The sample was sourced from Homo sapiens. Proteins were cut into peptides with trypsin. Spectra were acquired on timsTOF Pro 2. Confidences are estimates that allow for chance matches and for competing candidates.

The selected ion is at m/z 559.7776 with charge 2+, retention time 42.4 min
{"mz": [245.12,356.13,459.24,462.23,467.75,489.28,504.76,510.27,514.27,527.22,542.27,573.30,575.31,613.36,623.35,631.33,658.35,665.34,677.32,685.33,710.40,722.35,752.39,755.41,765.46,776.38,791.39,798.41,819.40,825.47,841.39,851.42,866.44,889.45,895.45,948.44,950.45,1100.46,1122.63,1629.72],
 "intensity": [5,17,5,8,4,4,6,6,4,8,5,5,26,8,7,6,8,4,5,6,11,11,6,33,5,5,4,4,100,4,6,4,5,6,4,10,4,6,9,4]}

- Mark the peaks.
  462.23 = y4; 575.31 = y5; 722.35 = y6; 819.40 = y7; 948.44 = y8; 658.35 = y6-CH4SO; 755.41 = y7-CH4SO

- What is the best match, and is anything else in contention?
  {"GLEPM(ox)LEASR": "99%"}

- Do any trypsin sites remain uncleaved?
  No.

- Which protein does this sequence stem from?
  Coiled-coil and C2 domain-containing protein 1A (CC2D1A, Q6P1N0), residues 529 to 538.

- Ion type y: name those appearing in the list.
  y4, y5, y6, y7 and y8.